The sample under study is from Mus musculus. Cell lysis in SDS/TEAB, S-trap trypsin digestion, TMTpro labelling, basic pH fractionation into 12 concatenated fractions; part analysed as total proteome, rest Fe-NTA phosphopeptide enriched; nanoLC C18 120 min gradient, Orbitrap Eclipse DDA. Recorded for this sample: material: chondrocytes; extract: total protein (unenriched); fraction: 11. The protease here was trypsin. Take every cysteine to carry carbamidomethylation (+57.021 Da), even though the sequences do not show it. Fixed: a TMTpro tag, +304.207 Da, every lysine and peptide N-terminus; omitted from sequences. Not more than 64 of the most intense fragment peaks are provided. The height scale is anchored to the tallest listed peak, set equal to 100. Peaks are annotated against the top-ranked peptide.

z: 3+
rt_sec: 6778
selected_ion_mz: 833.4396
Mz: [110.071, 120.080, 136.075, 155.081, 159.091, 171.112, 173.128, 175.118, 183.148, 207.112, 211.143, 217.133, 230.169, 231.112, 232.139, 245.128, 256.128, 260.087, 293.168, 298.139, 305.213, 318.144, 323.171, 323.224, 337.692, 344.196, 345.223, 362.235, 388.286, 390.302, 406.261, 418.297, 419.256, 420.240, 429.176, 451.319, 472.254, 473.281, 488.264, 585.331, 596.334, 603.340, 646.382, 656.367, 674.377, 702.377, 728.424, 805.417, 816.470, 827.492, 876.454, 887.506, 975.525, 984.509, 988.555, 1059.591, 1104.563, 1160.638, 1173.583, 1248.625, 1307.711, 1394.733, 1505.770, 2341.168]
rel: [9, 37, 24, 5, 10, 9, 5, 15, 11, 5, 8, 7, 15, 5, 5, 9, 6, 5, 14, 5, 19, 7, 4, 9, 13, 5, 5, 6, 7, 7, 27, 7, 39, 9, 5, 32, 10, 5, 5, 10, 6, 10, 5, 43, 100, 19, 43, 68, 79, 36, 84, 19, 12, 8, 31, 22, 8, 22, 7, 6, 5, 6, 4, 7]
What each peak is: 120.08 is imm. F | 171.11 is AV internal | 175.12 is y(1) | 217.13 is PF-28 internal | 232.14 is y(2) | 245.13 is PF internal | 256.13 is PSA internal | 305.21 is whole tag | 344.20 is PFV internal | 345.22 is y(3) | 419.26 is b(1) | 472.25 is PFVQ internal | 473.28 is y(4) | 585.33 is b(3)-18 | 603.34 is b(3) | 646.38 is a(4) | 656.37 is b(4)-18 | 674.38 is b(4) | 805.42 is b(5) | 816.47 is y(7) | 876.45 is b(6) | 887.51 is y(8) | 975.53 is b(7) | 988.56 is y(9) | 1059.59 is y(10) | 1104.56 is b(8) | 1160.64 is y(11) | 1173.58 is b(9)-18 | 1307.71 is y(12) | 1394.73 is y(13) | 1505.77 is y(14)-18
Peptide call: NPSAMAVESFTATAPFVQIGR
Conf.: confident
Chemical formula: C105[13C]7H177N27[15N]2O33S
Monoisotopic mass: 2497.2960 Da
Share of listed intensity explained: 65%
Bonds covered: 17 of 20
Source protein: Transmembrane protein 43 (Tmem43, Q9DBS1)
Residues: 169-189
Species: Mus musculus
Neutral mass: 2497.297 Da